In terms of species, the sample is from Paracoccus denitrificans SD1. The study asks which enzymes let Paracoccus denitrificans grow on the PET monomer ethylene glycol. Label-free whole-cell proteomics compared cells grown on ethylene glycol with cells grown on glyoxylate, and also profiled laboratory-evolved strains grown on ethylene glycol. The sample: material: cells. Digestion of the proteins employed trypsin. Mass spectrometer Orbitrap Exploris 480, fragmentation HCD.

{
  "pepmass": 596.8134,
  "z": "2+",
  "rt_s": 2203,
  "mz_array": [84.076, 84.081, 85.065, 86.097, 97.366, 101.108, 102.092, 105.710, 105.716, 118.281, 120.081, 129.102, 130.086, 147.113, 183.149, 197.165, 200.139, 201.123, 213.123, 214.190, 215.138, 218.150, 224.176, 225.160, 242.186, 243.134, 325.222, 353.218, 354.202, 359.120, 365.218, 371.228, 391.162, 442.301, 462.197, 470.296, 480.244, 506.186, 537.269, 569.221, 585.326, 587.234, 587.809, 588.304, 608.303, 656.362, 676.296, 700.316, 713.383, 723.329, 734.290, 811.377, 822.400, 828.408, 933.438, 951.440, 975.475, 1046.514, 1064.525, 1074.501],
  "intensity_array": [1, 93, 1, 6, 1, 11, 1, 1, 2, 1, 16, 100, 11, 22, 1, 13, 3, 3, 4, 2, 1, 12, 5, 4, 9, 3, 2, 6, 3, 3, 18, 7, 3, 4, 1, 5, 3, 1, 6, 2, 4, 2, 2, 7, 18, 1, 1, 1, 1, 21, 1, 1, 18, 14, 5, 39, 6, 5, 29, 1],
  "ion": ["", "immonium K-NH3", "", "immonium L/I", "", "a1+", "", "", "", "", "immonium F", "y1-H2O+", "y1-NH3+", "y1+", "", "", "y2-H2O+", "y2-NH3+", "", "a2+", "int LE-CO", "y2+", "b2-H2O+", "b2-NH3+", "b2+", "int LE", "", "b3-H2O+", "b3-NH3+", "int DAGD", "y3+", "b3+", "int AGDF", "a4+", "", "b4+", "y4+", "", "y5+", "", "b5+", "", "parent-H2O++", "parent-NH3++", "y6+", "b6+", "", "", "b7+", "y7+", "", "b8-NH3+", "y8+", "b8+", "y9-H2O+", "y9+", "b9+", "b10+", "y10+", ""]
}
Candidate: KLEVDAGDFAK, secure
Molecular formula: C53H85N13O18; Mass error: -1.1 ppm; Share of listed intensity explained: 93%; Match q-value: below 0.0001; From protein: Beta sliding clamp (Pden_2834, A1B5X4); Organism: Paracoccus denitrificans; Residues whose order the peaks leave open: none